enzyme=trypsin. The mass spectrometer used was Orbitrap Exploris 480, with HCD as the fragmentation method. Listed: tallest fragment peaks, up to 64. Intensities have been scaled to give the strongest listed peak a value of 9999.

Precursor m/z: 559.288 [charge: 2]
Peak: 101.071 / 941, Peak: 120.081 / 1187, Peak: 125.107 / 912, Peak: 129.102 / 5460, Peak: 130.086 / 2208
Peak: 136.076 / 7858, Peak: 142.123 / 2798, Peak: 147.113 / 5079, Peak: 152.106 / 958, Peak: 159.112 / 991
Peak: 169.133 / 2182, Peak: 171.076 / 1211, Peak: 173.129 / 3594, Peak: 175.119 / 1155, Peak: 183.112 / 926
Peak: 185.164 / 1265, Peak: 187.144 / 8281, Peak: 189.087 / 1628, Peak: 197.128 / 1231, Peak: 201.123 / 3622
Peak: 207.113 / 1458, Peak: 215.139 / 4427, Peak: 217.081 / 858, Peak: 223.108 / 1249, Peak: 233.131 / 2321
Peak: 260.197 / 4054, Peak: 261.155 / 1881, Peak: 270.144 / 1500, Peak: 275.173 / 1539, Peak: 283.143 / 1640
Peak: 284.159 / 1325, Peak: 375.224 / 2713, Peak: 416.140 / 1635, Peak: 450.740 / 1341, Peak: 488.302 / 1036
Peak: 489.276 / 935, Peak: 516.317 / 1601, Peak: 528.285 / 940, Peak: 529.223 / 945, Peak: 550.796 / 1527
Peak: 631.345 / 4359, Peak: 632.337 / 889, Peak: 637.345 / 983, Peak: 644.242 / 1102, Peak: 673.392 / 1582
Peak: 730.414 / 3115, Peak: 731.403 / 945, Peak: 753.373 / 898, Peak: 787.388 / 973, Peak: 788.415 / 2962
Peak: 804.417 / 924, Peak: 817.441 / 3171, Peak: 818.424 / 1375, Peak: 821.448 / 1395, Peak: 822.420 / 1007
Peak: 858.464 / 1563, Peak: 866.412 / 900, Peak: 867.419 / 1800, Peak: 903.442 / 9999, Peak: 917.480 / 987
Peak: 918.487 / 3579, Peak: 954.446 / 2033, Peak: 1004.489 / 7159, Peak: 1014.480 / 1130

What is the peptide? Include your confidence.
LTDDNAIDIK, probability 0.99

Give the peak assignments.
y8 (903.442), a2 (187.144), y9 (1004.489), y1-H2O (129.102), y1 (147.113), b2 (215.139), y2 (260.197), y7 (788.415), y3 (375.224), y1-NH3 (130.086), b9-NH3 (954.446), internal-DDNA (416.140), y6 (673.392), b2-H2O (197.128)
Likely also present: LSTSVDGALGAK (2+, m/z 559.81): b2 (201.123), y3 (275.173), y6 (516.317), y7 (631.345), y8 (730.414), y9 (817.441), y10 (918.487)